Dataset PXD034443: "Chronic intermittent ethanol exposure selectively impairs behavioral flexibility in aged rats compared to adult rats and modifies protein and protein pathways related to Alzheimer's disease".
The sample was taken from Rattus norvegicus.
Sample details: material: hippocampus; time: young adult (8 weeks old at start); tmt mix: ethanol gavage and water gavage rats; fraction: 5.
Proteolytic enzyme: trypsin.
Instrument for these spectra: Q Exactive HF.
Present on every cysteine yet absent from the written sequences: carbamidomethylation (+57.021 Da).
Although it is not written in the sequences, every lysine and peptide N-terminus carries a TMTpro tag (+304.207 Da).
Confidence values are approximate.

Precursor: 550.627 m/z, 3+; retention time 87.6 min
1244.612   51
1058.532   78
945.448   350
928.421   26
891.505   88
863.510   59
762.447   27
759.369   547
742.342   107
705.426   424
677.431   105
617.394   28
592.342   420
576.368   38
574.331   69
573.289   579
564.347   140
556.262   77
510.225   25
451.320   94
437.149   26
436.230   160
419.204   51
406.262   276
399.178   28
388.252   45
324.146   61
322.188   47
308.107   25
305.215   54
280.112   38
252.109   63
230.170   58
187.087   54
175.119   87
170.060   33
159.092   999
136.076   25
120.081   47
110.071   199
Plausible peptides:
  TWLWWHNFR 0.99
PTMs: only the fixed ones
Calculated mass: 1648.8588 Da
Share of listed intensity explained: 91%
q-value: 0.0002
Observed mass: 1648.859 Da
Residues the ladder does not order: none
Ions assigned:
110.07: immonium H
120.08: immonium F
159.09: immonium W
175.12: y1
252.11: internal HN
305.22: tag ion
322.19: y2
324.15: internal WH
399.18: internal HNF
406.26: b1
419.20: y3-NH3
436.23: y3
510.23: internal WWH
556.26: y4-NH3
564.35: a2
573.29: y4
574.33: b2-H2O
592.34: b2
677.43: a3
705.43: b3
742.34: y5-NH3
759.37: y5
863.51: a4
891.51: b4
928.42: y6-NH3
945.45: y6
1058.53: y7
1244.61: y8